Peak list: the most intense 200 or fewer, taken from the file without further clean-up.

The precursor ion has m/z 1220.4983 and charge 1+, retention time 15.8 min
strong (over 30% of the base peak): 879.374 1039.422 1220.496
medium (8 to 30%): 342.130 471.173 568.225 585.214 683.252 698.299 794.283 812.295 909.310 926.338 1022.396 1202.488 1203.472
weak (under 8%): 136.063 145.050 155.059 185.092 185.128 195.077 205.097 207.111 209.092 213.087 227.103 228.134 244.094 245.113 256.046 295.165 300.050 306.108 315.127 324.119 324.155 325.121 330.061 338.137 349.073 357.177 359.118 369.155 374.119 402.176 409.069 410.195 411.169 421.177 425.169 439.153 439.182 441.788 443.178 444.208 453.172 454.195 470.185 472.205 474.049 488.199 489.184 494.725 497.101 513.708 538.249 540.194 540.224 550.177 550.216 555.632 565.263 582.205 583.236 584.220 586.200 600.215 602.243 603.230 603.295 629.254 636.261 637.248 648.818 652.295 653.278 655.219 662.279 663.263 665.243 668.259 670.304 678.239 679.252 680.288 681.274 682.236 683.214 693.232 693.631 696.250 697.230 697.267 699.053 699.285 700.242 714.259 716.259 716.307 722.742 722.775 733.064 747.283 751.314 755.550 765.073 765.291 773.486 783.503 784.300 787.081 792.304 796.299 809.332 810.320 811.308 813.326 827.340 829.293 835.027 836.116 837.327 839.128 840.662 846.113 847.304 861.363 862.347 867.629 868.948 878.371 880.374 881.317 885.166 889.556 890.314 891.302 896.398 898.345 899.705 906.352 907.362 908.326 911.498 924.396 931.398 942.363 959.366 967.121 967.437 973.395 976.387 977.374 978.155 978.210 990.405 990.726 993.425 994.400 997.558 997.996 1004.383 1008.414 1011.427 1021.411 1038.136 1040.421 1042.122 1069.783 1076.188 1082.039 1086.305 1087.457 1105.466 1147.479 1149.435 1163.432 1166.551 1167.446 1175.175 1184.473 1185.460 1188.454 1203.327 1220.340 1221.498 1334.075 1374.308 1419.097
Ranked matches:
* DPEPEDENLY: 99%
Mods: none
Formula: C52H73N11O23
Calculated mass: 1219.4881 Da
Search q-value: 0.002
Source protein: NADH dehydrogenase [ubiquinone] 1 beta subcomplex subunit 11, mitochondrial (NDUFB11, Q9NX14)
Location: 58-67
Species: Homo sapiens
Measured neutral mass: 1219.491 Da
Marked peaks:
185.092: a2
209.092: int PE-H2O
213.087: b2
227.103: int PE
228.134: int NL
244.094: int EN
295.165: y2
324.155: int PEP
342.130: b3
357.177: int ENL
359.118: int DEN
374.119: int EDE
439.182: b4
471.173: int EPED
472.205: int DENL
538.249: y4
540.224: a5
550.216: b5-H2O
568.225: b5
585.214: int PEDEN
653.278: y5
665.243: b6-H2O
683.252: b6
697.267: int PEPEDE
698.299: int PEDENL
765.291: y6-NH3
784.300: a7
794.283: b7-H2O
812.295: b7
861.363: y7-H2O
862.347: y7-NH3
879.374: y7
880.374: y7 M+1
898.345: a8
908.326: b8-H2O
909.310: b8-NH3
926.338: b8
990.405: y8-H2O
1008.414: y8
1011.427: a9
1021.411: b9-H2O
1022.396: b9-NH3
1039.422: b9
1040.421: b9 M+1
1087.457: y9-H2O
1105.466: y9
1202.488: prec-H2O
1203.472: prec-NH3
1220.496: prec
1221.498: prec M+1

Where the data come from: The sample under study is from Homo sapiens. The sample: strain: A375; material: melanoma cells; extract: MHC class I immunopeptides (mild acid elution); method: Orbitrap Astral, data dependent acquisition. Protease: none. Acquired with HCD fragmentation.